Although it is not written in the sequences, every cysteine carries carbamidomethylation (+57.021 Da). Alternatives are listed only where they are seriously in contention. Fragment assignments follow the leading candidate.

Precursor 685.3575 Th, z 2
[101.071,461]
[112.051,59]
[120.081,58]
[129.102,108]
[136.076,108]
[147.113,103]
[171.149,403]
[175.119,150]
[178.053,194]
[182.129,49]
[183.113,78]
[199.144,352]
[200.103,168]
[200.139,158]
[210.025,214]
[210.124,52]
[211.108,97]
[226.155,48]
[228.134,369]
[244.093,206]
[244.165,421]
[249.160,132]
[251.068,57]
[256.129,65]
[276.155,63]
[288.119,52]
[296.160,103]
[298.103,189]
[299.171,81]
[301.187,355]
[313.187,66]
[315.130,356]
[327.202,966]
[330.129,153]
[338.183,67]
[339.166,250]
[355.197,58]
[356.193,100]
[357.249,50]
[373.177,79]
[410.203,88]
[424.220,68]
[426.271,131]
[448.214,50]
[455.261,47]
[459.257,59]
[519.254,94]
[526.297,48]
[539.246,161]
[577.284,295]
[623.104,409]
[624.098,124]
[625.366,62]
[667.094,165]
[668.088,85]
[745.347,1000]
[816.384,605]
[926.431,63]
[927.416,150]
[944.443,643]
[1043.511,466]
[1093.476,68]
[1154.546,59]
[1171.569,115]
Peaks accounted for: y1 +R (175.12), y4 +SGE (448.21), y5 +A (519.25), y7 +PE (745.35), y7²⁺ (373.18), y8 +A (816.38), y9 +Q (944.44), y10 +V (1043.51), y11 +Q (1171.57), b2 +VV (199.14), b3 +Q (327.20), b4 +V (426.27), b6 +QA (625.37), y9-H2O (926.43), y9-NH3 (927.42), y11-NH3 (1154.55), y11-H2O²⁺ (577.28), a2 (171.15), internal QA (200.10), internal VQ-CO (200.14), internal VQ (228.13), internal EAS (288.12), internal VQA (299.17), internal QVQ (356.19), internal VQVQ (455.26), imm(Q) (101.07)
Possible identities:
- VVQVQAPEASGER | near certain
Mods: none; Formula: C57H96N18O21; Monoisotopic mass: 1368.6997 Da; Precursor error: +0.5 ppm; Intensity explained: 59%; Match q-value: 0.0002; Organism: Porites lobata; Order not fixed by the main ion series: P7-E8, S10-E12

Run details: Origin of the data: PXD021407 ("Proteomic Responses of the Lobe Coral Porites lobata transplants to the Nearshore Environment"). The sample is from Porites lobata. The digestion used trypsin. MS/MS on Q Exactive, fragmentation by HCD.